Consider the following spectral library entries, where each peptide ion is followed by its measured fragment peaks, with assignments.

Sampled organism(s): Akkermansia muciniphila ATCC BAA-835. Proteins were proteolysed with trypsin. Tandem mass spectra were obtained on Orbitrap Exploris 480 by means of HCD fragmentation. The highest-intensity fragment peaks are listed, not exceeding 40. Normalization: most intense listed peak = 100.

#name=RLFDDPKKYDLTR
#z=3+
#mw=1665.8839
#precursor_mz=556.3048
(923.53) 6.6 "y7+"
(877.49) 2.1
(872.46) 3.9 "b7+"
(795.44) 38.5 "y6+"
(778.83) 1.6
(763.40) 2.0
(744.37) 2.5 "b6+"
(705.30) 2.7
(667.34) 29.5 "y5+"
(660.37) 2.3
(647.31) 100.0 "b5+"
(632.34) 1.9 "internal PKKYD"
(630.29) 6.1 "b5-NH3+"
(575.33) 7.6
(568.31) 1.8 "y9++"
(540.29) 2.3
(539.30) 2.6
(538.31) 2.0
(532.29) 10.4 "b4+"
(515.26) 1.9 "b4-NH3+"
(514.31) 2.9
(510.80) 61.4 "y8++"
(504.28) 7.6 "y4+"
(502.29) 2.3 "y8-NH3++"
(499.80) 2.6
(462.27) 9.7 "y7++"
(442.29) 1.8
(398.22) 5.8 "y6++"
(389.25) 9.1 "y3+"
(354.25) 2.6 "internal PKK"
(286.14) 1.9
(257.20) 1.7 "internal KK"
(245.11) 2.1
(226.15) 13.7 "internal PK"
(207.11) 2.3
(175.12) 5.1 "y1+"
(136.08) 2.7 "immonium Y"
(129.10) 37.0
(120.08) 2.1 "immonium F"
(110.07) 3.4
Reliability: 0.99

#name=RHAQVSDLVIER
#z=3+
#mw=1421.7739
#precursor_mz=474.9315
(930.53) 17.6 "y8+"
(907.48) 20.6 "b8+"
(848.51) 22.5
(831.46) 92.1 "y7+"
(794.39) 82.9 "b7+"
(744.42) 61.5 "y6+"
(735.43) 25.4
(734.42) 24.2
(687.39) 17.4
(686.39) 16.3
(645.89) 16.8
(629.40) 57.7 "y5+"
(621.34) 50.0
(596.36) 17.6
(592.34) 17.5 "b5+"
(573.31) 19.7
(565.32) 15.5
(564.33) 25.9
(516.31) 91.8 "y4+"
(493.26) 96.3 "b4+"
(465.27) 15.8 "a4+"
(417.25) 98.7 "y3+"
(397.70) 53.8 "b7++"
(388.69) 16.1 "b7-H2O++"
(365.20) 31.5 "b3+"
(343.20) 17.3
(296.67) 20.6 "b5++"
(294.17) 17.5 "b2+"
(282.67) 24.4
(247.13) 84.2 "b4++"
(244.13) 20.9
(233.14) 38.2
(207.11) 19.3
(203.12) 56.3
(201.12) 19.1
(191.62) 17.0
(175.12) 57.5 "y1+"
(158.10) 15.7
(129.10) 100.0
(104.05) 55.8
Reliability: 0.99

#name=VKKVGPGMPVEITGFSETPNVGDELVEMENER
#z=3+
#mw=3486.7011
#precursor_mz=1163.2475
(1858.95) 11.6
(1630.75) 69.8 "y14+"
(1420.63) 11.5
(1419.65) 17.2 "y12+"
(1320.57) 100.0 "y11+"
(1304.34) 13.6
(1263.56) 18.0 "y10+"
(1261.13) 23.6
(1236.62) 13.3
(1235.70) 19.6 "b12+"
(1207.59) 15.2
(1157.57) 30.6 "prec-NH3+++"
(1157.24) 11.7 "prec-H2O+++"
(1148.53) 27.6 "y9+"
(1122.58) 11.8
(1085.56) 21.4
(1084.57) 28.6 "b21++"
(1035.05) 21.3 "b20++"
(1019.49) 21.6 "y8+"
(929.49) 66.8 "b18++"
(920.49) 19.6 "b18-H2O++"
(907.43) 13.6
(906.40) 41.5 "y7+"
(878.98) 24.5 "b17++"
(869.97) 13.3 "b17-H2O++"
(866.40) 24.7 "y15++"
(815.87) 90.8 "y14++"
(814.44) 15.2 "b16++"
(807.33) 55.3 "y6+"
(805.43) 11.2 "b16-H2O++"
(797.47) 38.0 "b8+"
(770.93) 24.6 "b15++"
(678.29) 26.7 "y5+"
(547.25) 17.5 "y4+"
(418.21) 16.5 "y3+"
(326.17) 15.6 "internal PVE"
(213.16) 14.5 "internal LV"
(212.10) 19.8 "internal PN"
(175.12) 12.6 "y1+"
(129.10) 27.7
Reliability: 0.99

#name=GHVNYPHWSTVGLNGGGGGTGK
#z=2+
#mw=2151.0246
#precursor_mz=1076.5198
(1859.89) 8.6
(1581.78) 63.9 "y17+"
(1564.78) 9.8
(1563.75) 12.5
(1484.73) 12.1 "y16+"
(1449.69) 8.6
(1448.71) 8.6 "b13+"
(1347.66) 24.6 "y15+"
(1278.60) 16.6 "b11+"
(1161.58) 42.3 "y14+"
(1074.56) 15.4 "y13+"
(1068.99) 16.8
(1068.02) 55.3 "prec-NH3++"
(1067.52) 23.0 "prec-H2O++"
(1059.01) 17.8
(991.46) 24.0 "b8+"
(979.48) 26.4 "y20++"
(973.51) 16.5 "y12+"
(963.46) 11.9 "a8+"
(930.45) 17.8 "y19++ isotope"
(929.95) 8.4 "y19++"
(874.44) 54.5 "y11+"
(817.41) 10.1 "y10+"
(805.37) 22.1 "b7+"
(791.39) 12.5 "y17++"
(704.33) 29.0 "y9+"
(668.31) 10.4 "b6+"
(590.29) 30.8 "y8+"
(573.80) 9.0
(571.26) 100.0 "b5+"
(554.24) 12.7 "b5-NH3+"
(543.27) 40.1 "a5+"
(533.27) 14.3 "y7+"
(476.25) 14.4 "y6+"
(419.22) 12.5 "y5+"
(408.20) 43.7 "b4+"
(305.18) 8.5 "y3+"
(294.16) 44.5 "b3+"
(195.09) 52.8 "b2+"
(119.67) 13.9
Reliability: 0.99